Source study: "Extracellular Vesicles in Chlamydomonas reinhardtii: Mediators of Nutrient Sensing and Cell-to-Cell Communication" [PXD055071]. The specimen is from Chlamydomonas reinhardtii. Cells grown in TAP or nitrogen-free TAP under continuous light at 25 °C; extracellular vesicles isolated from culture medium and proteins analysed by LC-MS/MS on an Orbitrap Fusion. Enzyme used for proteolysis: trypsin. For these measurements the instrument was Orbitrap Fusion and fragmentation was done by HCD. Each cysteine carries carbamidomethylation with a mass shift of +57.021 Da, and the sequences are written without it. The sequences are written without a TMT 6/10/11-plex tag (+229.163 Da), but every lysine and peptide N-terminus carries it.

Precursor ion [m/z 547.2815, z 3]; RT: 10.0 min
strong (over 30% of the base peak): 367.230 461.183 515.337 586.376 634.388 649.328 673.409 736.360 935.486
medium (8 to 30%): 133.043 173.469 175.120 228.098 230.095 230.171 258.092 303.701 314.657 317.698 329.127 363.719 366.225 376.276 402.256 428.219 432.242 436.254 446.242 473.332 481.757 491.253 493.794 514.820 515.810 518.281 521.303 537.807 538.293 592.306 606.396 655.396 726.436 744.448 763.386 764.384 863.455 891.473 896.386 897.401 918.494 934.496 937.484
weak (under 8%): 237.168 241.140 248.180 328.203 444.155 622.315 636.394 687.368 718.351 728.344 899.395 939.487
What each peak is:
- y1, 175.120
- y5, 491.253
- y6, 592.306
- y7, 649.328
- y8, 736.360
- y9, 896.386
- b2, 402.256
- b3, 515.337
- b4, 586.376
- b5, 673.409
- b6, 744.448
- y8-H2O, 718.351
- b5-H2O, 655.396
- b6-H2O, 726.436
- imm C(cam), 133.043
- intact tag, 230.171
Rank 1: TALASACSGTSAASR [very strong, 99%]
Modified residues: only the fixed ones
Calculated mass: 1638.8198 Da
Precursor error: +1.7 ppm
Bonds covered: 10 of 14
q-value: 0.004
Species: Chlamydomonas reinhardtii
Precursor neutral mass: 1638.823 Da
Residues the ladder does not order: T1-A2, S11-S14